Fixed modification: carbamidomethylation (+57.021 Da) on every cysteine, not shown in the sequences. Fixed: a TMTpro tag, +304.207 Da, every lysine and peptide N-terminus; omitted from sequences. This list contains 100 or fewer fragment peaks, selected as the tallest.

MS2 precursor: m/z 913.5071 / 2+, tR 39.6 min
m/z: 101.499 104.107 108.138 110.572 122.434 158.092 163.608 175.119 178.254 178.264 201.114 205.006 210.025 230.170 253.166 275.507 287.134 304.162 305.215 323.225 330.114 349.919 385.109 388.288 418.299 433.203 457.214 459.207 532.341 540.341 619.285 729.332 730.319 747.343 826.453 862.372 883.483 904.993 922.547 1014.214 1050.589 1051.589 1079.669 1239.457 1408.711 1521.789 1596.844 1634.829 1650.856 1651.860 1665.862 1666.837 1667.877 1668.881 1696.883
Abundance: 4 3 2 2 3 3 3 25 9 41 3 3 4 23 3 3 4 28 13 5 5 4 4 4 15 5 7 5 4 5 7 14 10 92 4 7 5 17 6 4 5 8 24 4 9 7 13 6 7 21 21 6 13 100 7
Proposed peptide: LNKDQWEER
Probability: 99%
Modifications: only the fixed ones | Molecular formula: C68[13C]14H130N18[15N]4O24 | Monoisotopic mass: 1824.9979 Da | Precursor mass error: +0.9 ppm | Intensity explained: 43% | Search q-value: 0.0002 | Source protein: Moesin (Msn, P26041) | Location: 163-171 | Observed mass: 1825.000 Da
Fragment assignments: y1 (175.12); y2 (304.16); y3 (433.20); y4 (619.29); y5 (747.34); y6 (862.37); y8 (1408.71); b1 (418.30); b2 (532.34); b4 (1079.67); b4^2+ (540.34); b8^2+ (826.45); y1-NH3 (158.09); y2-NH3 (287.13); y5-H2O (729.33); y5-NH3 (730.32); prec-NH3^2+ (904.99); whole tag (305.22)

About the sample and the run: The biological material was derived from Mus musculus. Sample conditions: material: heart. The proteins underwent trypsin digestion. Note that the data were acquired on Orbitrap Fusion Lumos with HCD fragmentation.